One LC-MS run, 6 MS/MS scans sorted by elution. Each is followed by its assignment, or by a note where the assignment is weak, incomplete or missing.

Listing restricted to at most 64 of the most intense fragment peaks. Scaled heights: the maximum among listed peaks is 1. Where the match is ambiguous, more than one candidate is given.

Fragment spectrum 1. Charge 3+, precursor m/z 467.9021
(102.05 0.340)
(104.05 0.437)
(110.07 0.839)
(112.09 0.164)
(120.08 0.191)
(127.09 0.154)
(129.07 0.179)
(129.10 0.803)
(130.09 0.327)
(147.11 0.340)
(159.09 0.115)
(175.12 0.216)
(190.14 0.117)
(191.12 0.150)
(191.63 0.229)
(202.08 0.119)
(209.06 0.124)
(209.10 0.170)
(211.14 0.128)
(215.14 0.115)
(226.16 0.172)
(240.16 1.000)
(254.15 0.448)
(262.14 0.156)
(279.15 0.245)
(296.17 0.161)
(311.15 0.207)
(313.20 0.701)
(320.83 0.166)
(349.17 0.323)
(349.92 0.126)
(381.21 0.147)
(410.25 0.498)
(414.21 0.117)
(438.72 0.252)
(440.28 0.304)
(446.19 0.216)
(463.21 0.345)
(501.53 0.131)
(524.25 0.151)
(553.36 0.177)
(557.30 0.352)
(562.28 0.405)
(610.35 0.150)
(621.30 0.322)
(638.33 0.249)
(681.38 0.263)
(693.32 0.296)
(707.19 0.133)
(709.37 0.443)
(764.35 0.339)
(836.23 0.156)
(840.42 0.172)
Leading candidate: K(fo)RPPMAMVNSDK, probability 75%; or (fo)-KRPPMAMVNSDK, probability 15%
Protein: Isocitrate dehydrogenase [NADP] (idh, A0A0K2G8E9)
Ion assignments (best match):
* 129.10 = a1
* 313.20 = b2
* 410.25 = b3
* 254.15 = b4^2+
* 709.37 = b6
* 104.05 = imm M
* 562.28 = y5
* 463.21 = y4
* 147.11 = y1
* 764.35 = y7
* 130.09 = y1-NH3
* 349.17 = y3
* 693.32 = y6
* 681.38 = a6
* 638.33 = b5
* 446.19 = y4-NH3
* 840.42 = b7
* 112.09 = imm R-NH3
* 296.17 = b2-NH3
* 262.14 = y2
* 610.35 = a5
* 202.08 = internal-NS

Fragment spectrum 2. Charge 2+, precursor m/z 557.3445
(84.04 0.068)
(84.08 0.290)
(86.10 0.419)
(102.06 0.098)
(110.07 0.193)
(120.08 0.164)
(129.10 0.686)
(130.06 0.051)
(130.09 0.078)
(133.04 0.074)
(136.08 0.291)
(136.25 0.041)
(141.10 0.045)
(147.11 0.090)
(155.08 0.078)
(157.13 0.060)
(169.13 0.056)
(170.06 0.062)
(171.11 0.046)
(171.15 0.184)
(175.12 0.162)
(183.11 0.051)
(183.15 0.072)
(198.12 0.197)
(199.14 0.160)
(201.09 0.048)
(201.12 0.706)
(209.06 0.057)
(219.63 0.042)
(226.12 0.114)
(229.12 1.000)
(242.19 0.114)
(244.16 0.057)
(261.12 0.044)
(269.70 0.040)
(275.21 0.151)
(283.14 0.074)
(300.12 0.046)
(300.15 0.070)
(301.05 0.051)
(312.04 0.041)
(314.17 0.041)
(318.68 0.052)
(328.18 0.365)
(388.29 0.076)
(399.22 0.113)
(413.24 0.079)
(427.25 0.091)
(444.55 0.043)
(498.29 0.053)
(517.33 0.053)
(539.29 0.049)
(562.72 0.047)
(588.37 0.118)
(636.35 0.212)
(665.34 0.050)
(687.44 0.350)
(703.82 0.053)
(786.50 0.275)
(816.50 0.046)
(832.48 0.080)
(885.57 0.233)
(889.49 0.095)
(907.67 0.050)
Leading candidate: VEVVVAELKK, probability 99%
Elemental formula: C51H92N12O15
Protein: Chaperonin GroEL (groEL, A0A0K2G9S5)
Residues whose order the peaks leave open: V1-E2
Ion assignments:
* 229.12 = b2
* 201.12 = a2
* 129.10 = y1-H2O
* 86.10 = imm L/I
* 328.18 = b3
* 687.44 = y6
* 84.08 = imm K-NH3
* 786.50 = y7
* 885.57 = y8
* 171.15 = internal-VV-CO
* 199.14 = internal-VV
* 275.21 = y2
* 588.37 = y5
* 242.19 = internal-LK
* 399.22 = internal-VVAE
* 102.06 = imm E
* 427.25 = b4
* 147.11 = y1
* 413.24 = internal-VAEL
* 130.09 = y1-NH3
* 388.29 = y3
* 300.15 = internal-VAE
* 84.04 = imm E-H2O
* 517.33 = y4
* 201.09 = internal-AE
* 171.11 = internal-VA
* 314.17 = internal-AEL

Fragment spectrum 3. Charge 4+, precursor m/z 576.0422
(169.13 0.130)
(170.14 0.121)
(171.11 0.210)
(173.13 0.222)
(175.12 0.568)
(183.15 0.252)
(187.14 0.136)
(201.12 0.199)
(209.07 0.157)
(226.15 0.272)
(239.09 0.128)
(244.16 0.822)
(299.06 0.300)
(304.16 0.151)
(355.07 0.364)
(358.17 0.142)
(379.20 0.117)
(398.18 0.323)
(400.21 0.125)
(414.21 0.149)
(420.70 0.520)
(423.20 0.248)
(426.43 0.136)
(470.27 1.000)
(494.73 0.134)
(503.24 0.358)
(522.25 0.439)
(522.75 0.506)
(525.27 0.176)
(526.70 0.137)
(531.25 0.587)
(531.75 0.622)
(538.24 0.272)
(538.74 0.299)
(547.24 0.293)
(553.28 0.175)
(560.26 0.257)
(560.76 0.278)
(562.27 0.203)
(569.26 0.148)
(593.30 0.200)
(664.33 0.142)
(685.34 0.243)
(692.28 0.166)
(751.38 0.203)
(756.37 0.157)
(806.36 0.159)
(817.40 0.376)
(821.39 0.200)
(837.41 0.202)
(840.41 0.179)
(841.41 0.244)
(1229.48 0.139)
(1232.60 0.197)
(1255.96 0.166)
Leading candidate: LGDHVAPHYELHLGGSVDGTPK isolated at M+2, probability 90%
Elemental formula: C102H155N29O32
Protein: Putative Sulfite reductase, contains SirA-like domain (NITMOv2_0334, A0A0K2G838)
Residues whose order the peaks leave open: L1-G2, D3-H4, V5-A6, P7-H8, Y9-E10, G14-T20, P21-K22
Ion assignments:
* 244.16 = y2
* 817.40 = y9
* 560.76 = b10^2+ iso1
* 226.15 = y2-H2O
* 560.26 = b10^2+
* 423.20 = b4
* 685.34 = b12^2+
* 171.11 = b2
* 593.30 = b6
* 1232.60 = b11
* 525.27 = y11-H2O^2+
* 414.21 = b8^2+

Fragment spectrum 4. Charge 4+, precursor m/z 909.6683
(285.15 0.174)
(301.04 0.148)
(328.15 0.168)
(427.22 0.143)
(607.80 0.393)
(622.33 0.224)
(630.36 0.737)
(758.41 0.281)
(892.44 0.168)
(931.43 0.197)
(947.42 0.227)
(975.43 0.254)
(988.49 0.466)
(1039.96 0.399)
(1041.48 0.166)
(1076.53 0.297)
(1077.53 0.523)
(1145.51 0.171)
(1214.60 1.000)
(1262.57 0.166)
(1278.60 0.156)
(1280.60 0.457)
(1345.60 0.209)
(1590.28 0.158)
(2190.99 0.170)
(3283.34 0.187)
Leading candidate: EKEAEGTAGSSPNHPVDGWEPLMPETEQPSTLGR isolated at M+2, probability 60%
Ion assignments:
* 1214.60 = y11
* 630.36 = y6
* 1039.96 = b20^2+
* 607.80 = y11^2+
* 758.41 = y7
* 975.43 = b19^2+
* 328.15 = internal-PET

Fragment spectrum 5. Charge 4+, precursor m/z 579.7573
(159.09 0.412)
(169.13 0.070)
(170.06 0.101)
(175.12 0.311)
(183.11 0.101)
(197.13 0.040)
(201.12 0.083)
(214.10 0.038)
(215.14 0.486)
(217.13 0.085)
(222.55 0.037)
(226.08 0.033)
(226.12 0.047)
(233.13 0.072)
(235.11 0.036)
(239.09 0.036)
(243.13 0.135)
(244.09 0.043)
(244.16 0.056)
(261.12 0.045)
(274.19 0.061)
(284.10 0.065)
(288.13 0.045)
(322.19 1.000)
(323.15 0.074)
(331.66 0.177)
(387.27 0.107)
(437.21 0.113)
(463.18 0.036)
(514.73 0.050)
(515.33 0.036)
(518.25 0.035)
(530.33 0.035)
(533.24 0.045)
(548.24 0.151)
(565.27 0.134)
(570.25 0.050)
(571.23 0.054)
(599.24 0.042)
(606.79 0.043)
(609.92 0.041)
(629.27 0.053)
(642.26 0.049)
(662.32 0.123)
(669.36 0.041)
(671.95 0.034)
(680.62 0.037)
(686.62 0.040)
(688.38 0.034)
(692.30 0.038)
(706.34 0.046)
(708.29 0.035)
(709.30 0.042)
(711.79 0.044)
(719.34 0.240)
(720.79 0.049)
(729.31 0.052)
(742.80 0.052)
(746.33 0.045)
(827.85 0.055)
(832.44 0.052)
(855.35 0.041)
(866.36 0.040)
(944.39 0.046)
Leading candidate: LEWNDQTKNDTTIGPQDFR with a calcium ion in place of two protons (+37.947 Da); the site is not settled, probability 90%
Protein: Putative Nitrite oxidoreductase, membrane subunit (NITMOv2_3624, A0A0K2GGE5)
Ion assignments:
* 322.19 = y2
* 215.14 = a2
* 159.09 = imm W
* 175.12 = y1
* 719.34 = y6
* 331.66 = y5^2+
* 548.24 = y4-NH3
* 243.13 = b2
* 565.27 = y4
* 662.32 = y5
* 437.21 = y3
* 323.15 = y5-NH3^2+
* 827.85 = b14^2+
* 742.80 = b12^2+
* 832.44 = y7
* 642.26 = y11-H2O^2+
* 226.12 = internal-PQ
* 944.39 = y16^2+
* 244.09 = internal-DQ

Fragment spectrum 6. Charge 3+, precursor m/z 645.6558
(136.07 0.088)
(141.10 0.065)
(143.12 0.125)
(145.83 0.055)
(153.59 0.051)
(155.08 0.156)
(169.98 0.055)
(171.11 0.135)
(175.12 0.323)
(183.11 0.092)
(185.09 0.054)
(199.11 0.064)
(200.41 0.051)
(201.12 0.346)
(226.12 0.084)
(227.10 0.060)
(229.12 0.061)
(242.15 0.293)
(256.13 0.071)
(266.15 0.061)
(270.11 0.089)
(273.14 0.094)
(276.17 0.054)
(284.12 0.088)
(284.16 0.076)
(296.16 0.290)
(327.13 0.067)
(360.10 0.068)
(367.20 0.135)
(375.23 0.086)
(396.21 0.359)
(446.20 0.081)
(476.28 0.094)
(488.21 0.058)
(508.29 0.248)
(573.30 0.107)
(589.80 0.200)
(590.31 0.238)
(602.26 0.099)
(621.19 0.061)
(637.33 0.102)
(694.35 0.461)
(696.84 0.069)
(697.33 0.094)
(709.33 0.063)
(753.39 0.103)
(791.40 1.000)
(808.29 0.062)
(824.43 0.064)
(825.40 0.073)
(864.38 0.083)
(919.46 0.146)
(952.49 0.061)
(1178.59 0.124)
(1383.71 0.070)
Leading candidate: AGIVTTPGN(deam)GFGAPGEGYIR, probability 90%
Elemental formula: C86H131N23O28
Protein: Aminotransferase (dapL, A0A0K2G7A0)
Residues whose order the peaks leave open: A1-I3, V4-T6, P7-F11, G12-A13, G17-I19
Ion assignments:
* 791.40 = y7
* 694.35 = y6
* 396.21 = y7^2+
* 201.12 = internal-VT
* 175.12 = y1
* 242.15 = b3
* 508.29 = y4
* 155.08 = internal-PG
* 919.46 = y9
* 171.11 = internal-GI
* 143.12 = internal-GI-CO
* 637.33 = y5
* 183.11 = internal-VT-H2O
* 270.11 = internal-PGN(deam)
* 136.07 = imm Y
* 284.12 = internal-PGE
* 226.12 = internal-GAP
* 256.13 = internal-TPG
* 696.84 = y14^2+
* 327.13 = internal-PGN(deam)G
* 199.11 = internal-TP

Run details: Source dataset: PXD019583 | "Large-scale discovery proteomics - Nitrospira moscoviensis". The sample was obtained from Nitrospira moscoviensis. Conditions of this sample: run type: fraction series; strain: M-1; genome: NZ_CP011801.1; material: cells; medium: NOB mineral salts medium with nitrite; setting: membrane bioreactor, steady state; extract: soluble protein fraction, high pH reversed-phase fractionated; fraction: high pH fraction 4. Enzyme: trypsin. For these measurements the instrument was Q Exactive.